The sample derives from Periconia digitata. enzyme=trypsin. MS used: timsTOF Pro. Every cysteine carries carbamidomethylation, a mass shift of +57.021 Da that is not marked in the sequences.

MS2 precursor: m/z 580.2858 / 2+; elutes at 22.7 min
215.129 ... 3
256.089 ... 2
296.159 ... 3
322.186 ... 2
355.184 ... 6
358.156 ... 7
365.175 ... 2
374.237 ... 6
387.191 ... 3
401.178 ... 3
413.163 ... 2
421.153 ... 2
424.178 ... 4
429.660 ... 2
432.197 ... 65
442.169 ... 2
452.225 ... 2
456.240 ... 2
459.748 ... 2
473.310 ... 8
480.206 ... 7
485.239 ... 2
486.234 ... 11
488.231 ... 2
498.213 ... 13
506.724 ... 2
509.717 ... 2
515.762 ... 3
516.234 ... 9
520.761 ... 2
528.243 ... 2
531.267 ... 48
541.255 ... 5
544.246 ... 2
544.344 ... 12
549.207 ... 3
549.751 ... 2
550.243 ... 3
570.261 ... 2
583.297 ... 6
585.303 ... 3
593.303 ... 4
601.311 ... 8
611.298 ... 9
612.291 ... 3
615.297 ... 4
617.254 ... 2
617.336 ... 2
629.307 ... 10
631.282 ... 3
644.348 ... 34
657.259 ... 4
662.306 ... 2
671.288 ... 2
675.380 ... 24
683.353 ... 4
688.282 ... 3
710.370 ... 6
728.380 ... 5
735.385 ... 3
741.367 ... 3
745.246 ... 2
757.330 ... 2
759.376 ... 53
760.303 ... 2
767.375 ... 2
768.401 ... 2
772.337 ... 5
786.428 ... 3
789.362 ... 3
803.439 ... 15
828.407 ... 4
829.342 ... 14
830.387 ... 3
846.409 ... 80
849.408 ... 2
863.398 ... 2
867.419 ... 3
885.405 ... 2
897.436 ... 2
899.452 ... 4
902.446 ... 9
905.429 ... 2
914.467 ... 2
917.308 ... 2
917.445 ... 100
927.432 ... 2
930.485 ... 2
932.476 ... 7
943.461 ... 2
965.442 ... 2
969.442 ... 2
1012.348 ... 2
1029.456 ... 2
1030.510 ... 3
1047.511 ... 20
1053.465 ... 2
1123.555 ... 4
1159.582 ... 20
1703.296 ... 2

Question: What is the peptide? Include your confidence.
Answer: ELASDIVPCR
Confidence in the match: 99%

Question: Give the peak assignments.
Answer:
mz,ion
432.197,y_3+
531.267,y_4+
644.348,y_5+
759.376,y_6+
846.409,y_7+
917.445,y_8+
1030.510,y_9+
515.762,y_9++
516.234,b_5+
629.307,b_6+
728.380,b_7+
741.367,y_6-H2O+
828.407,y_7-H2O+
899.452,y_8-H2O+
296.159,b_3-H2O+
498.213,b_5-H2O+
611.298,b_6-H2O+
710.370,b_7-H2O+
488.231,a_5+
601.311,a_6+

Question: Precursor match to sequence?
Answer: Calculated m/z 580.2924 implies an error of -11.4 ppm.

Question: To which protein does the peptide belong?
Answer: Nucleoporin Nup159/Nup146 N-terminal domain-containing protein (PDIGIT_LOCUS11973, A0A9W4UQA7), residues 1072 to 1081.

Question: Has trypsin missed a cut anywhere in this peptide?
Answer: The peptide contains none.

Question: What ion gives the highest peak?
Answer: It is y_8+ at m/z 917.445: the last 8 residues (ASDIVPCR), charge 1+.